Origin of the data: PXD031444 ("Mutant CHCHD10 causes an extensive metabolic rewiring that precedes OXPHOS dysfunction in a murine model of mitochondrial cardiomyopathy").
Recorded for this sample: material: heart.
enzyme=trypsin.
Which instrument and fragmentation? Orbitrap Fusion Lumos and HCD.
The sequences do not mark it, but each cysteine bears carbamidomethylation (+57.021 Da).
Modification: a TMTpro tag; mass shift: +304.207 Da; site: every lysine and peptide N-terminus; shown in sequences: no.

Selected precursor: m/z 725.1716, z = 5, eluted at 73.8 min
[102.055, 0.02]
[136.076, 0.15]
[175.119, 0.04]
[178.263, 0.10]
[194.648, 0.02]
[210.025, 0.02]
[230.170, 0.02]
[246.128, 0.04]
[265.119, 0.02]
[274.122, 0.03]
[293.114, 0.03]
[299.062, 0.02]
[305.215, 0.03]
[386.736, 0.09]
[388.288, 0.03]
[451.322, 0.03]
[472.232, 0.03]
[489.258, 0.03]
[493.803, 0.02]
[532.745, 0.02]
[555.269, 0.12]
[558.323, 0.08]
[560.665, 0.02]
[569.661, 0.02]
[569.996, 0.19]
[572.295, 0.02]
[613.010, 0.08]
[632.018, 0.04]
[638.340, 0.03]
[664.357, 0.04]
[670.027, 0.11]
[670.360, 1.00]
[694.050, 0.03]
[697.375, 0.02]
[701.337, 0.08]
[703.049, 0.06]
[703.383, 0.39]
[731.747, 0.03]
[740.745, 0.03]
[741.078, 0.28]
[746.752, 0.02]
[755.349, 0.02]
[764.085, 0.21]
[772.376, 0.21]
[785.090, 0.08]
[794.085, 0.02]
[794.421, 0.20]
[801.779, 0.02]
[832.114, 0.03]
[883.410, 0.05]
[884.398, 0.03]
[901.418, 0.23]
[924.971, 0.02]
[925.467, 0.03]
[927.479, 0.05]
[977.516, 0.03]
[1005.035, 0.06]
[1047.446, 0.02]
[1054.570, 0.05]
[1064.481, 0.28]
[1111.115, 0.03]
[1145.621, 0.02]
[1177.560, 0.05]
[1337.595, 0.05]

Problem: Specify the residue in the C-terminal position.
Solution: The residue is arginine (R).

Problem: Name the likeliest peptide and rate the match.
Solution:
#1 RVPDITECKEGDVLCIYEAEM[Oxidation]QWR (fairly high, 90%)

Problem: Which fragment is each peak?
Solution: immonium E (102.055), immonium Y (136.076), y1 (175.119), int(LC-CO) (246.128), int(YE-CO) (265.119), int(LC) (274.122), int(YE) (293.114), whole tag (305.215), b4++ (386.736), y3-NH3 (472.232), y3 (489.258), b6++ (493.803), b7++ (558.323), b9+++ (569.996), y4-CH4SO (572.295), b10+++ (613.010), b11+++ (632.018), b8++ (638.340), b12+++ (670.360), y5-CH4SO (701.337), b13+++ (703.383), b14+++ (741.078), y6-CH4SO (772.376), b15+++ (794.421), b16+++ (832.114), y14-H2O++ (884.398), y7-CH4SO (901.418), b12++ (1005.035), b13++ (1054.570), y8-CH4SO (1064.481), b14++ (1111.115), y9-CH4SO (1177.560), y10-CH4SO (1337.595)

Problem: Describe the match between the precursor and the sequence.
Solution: theoretical_mz=725.1657; error=+8.1 ppm.

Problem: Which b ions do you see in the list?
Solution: b4, b6, b7, b8, b9, b10, b11, b12, b13, b14, b15 and b16.

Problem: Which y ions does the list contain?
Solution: y1 and y3.